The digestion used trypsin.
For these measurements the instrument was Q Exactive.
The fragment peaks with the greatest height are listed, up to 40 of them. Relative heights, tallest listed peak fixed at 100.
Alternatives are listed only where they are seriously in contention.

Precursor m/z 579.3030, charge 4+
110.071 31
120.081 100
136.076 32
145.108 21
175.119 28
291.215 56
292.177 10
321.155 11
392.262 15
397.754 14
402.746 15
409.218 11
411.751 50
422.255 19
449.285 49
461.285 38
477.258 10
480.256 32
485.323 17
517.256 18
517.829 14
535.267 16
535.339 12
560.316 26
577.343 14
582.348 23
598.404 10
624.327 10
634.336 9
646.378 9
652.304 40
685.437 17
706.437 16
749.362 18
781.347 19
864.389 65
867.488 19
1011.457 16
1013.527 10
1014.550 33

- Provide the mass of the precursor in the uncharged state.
  That works out to 2313.183 Da: (m/z − 1.00728) × 4.

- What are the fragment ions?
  [(175.119, "y1"), (409.218, "y3"), (480.256, "y4"), (652.304, "y6"), (781.347, "y7"), (485.323, "b4"), (598.404, "b5"), (685.437, "b6"), (411.751, "b7++"), (461.285, "b8++"), (517.829, "b9++"), (582.348, "b10++"), (646.378, "b11++"), (321.155, "y2-NH3"), (402.746, "b7-H2O++"), (110.071, "H immonium"), (136.076, "Y immonium"), (145.108, "tag ion")]

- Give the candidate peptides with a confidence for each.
  (itraq4)-AVGLISHVLEQNQEGDAAYR (0.99)

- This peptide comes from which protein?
  Methylglutaconyl-CoA hydratase, mitochondrial (Auh, Q9JLZ3), residues 225 to 244.

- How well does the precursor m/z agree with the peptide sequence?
  Error -0.3 ppm vs. calculated m/z 579.3032.

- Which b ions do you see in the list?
  b4, b5, b6, b7, b8, b9, b10 and b11.

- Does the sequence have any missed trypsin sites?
  No missed sites.